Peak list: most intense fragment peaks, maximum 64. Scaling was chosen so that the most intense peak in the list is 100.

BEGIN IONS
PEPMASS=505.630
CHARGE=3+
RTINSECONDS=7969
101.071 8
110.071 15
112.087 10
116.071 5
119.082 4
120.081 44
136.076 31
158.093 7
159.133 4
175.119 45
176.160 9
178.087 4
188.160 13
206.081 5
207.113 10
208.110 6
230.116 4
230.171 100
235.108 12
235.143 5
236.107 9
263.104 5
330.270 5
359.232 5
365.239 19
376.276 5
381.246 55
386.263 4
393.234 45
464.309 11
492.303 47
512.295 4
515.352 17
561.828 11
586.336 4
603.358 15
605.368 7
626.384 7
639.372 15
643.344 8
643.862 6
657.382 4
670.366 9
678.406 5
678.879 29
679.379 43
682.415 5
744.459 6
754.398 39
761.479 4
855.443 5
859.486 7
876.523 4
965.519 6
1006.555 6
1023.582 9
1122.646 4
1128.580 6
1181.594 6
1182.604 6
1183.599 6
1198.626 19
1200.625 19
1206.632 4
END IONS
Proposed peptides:
1) (tmt)-YVFDTQK(tmt)R [99%]
PTMs: a TMT 6/10/11-plex tag on the N-terminus and a TMT 6/10/11-plex tag on K7 | Molecular formula: C64[13C]8H113N15[15N]2O18 | Calculated mass: 1513.8659 Da | Explained intensity: 64% | Protein: Selenocysteine-specific elongation factor (Eefsec, Q9JHW4) | Location: 571-578 | Organism: Mus musculus
Fragment ions: imm Q = 101.071, imm R-NH3 = 112.087, imm F = 120.081, imm Y = 136.076, y1-NH3 = 158.093, y1 = 175.119, internal TQ = 230.116, cleaved tag = 230.171, internal FD-CO = 235.108, internal FD = 263.104, a1 = 365.239, y4^2+ = 381.246, b1 = 393.234, a2 = 464.309, b2 = 492.303, y6^2+ = 512.295, y2-NH3 = 515.352, y7^2+ = 561.828, b3 = 639.372, y4-NH3 = 744.459, b4 = 754.398, y4 = 761.479, b5 = 855.443, y5-NH3 = 859.486, y6-NH3 = 1006.555, y6 = 1023.582, y7 = 1122.646

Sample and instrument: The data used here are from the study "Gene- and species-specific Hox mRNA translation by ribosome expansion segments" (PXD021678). Sample from Mus musculus. Sample conditions: strain: C3H/10T1/2; material: cell lysate; extract: 4xS1m aptamer RNA pulldown, RNase A eluate. Proteins were digested with trypsin. Instrument = LTQ Orbitrap Elite; fragmentation = HCD.